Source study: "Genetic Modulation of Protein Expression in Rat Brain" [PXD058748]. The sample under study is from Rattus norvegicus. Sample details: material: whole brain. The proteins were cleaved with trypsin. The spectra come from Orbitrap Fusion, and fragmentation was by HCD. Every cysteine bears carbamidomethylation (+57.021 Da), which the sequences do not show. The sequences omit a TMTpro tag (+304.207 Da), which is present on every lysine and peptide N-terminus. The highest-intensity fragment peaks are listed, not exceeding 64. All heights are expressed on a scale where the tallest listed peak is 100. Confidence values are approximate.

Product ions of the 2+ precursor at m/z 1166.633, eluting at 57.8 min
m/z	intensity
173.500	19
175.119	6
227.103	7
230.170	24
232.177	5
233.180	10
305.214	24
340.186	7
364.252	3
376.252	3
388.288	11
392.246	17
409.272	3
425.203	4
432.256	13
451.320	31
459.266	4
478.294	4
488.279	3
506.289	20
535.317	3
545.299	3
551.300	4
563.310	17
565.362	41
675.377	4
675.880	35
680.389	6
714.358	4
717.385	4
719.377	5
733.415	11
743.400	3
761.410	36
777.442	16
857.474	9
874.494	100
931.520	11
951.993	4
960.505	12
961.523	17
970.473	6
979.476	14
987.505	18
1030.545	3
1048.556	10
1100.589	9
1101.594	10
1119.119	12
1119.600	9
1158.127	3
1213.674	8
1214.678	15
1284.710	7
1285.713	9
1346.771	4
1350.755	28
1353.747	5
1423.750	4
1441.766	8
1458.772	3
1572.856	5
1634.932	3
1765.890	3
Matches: {"SNGPTPELLASSPPDNK": 0.99}
Backbone bonds with an ion: 14 of 16
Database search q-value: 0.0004
Protein's organism: Rattus norvegicus
Stretches of unproven order: P4-T5, P6-E7
Fragment assignments: 227.103 int. PE; 305.214 intact tag; 340.186 int. PEL; 364.252 a1; 392.246 b1; 425.203 int. PTPE; 451.320 y1; 478.294 a2; 488.279 b2-H2O; 506.289 b2; 535.317 a3; 545.299 b3-H2O; 551.300 y8-H2O^2+; 563.310 b3; 565.362 y2; 680.389 y3; 733.415 a5; 743.400 b5-H2O; 761.410 b5; 777.442 y4; 857.474 y5-NH3; 874.494 y5; 961.523 y6; 970.473 b7-NH3; 987.505 b7; 1030.545 y7-H2O; 1048.556 y7; 1100.589 b8; 1101.594 y8-H2O; 1119.600 y8; 1158.127 precursor-NH3^2+; 1213.674 b9; 1214.678 y9-H2O; 1284.710 b10; 1285.713 b10 isotope; 1458.772 b12